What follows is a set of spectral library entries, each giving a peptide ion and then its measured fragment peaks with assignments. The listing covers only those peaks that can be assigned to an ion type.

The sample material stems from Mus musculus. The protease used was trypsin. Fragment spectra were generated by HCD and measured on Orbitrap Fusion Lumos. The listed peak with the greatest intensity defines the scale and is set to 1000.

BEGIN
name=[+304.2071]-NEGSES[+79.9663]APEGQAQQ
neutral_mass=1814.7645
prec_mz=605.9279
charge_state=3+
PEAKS
147.0764/712 y1
257.1245/268 y2-H2O
258.1085/316 y2-NH3
284.1243/231 internal PEG
305.2147/156 whole tag
412.1832/402 internal PEGQ
419.2578/291 b1
483.2205/148 internal PEGQA
548.3005/233 b2
611.2776/122 internal PEGQAQ
674.3440/179 b4-H2O
692.3546/422 b4
757.3481/185 y7
821.3986/125 b5
890.4185/426 b6-H3PO4
961.4562/1000 b7-H3PO4
END
ID confidence: 0.99

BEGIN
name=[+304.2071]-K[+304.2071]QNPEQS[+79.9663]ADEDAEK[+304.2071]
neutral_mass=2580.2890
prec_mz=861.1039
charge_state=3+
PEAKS
305.2141/714 whole tag
451.3198/1000 y1
490.3125/427 b3++
580.3618/286 y2
603.3600/226 b5++
651.3994/624 y3
667.3906/209 b6++
737.5150/271 b1
766.4265/235 y4
828.4427/221 prec-H3PO4+++
895.4678/259 y5
979.6168/340 b3
1150.5513/258 y8-H3PO4
1504.7119/199 y11-H3PO4
END
ID confidence: 0.99

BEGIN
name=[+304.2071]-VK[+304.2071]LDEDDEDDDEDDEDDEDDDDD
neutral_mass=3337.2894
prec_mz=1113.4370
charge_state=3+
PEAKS
217.0816/238 internal DE-CO
227.0659/145 internal DE-H2O
231.0609/1000 y2-H2O
245.0765/482 internal DE
249.0716/235 y2
305.2141/177 whole tag
342.0927/502 internal DED-H2O
346.0877/497 y3-H2O
360.1035/360 internal DED
404.2823/333 b1
418.7957/152 b2++
461.1155/198 y4-H2O
475.1307/319 internal DEDD
532.8514/541 b4++
597.3743/169 b5++
654.8854/483 b6++
712.3987/612 b7++
776.9218/293 b8++
834.4327/252 b9++
949.4583/128 b11++
949.9604/246 b11++ isotope
1129.0040/142 b14++
END
ID confidence: 0.99

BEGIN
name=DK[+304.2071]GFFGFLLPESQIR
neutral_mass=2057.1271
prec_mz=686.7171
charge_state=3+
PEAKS
120.0808/1000 imm F
175.1189/128 y1
177.1022/100 internal GF-CO
205.0970/101 internal GF
227.1025/92 internal PE
305.2144/179 whole tag
503.2933/189 y4
548.3365/113 b2
605.3575/165 b3
632.3342/70 y5
637.3983/85 internal K[+304.2071]GF
712.3624/84 y6-NH3
724.4304/91 a4
729.3880/761 y6
752.4264/98 b4
842.4720/284 y7
955.5551/147 y8
1159.6449/131 y10
END
ID confidence: 0.99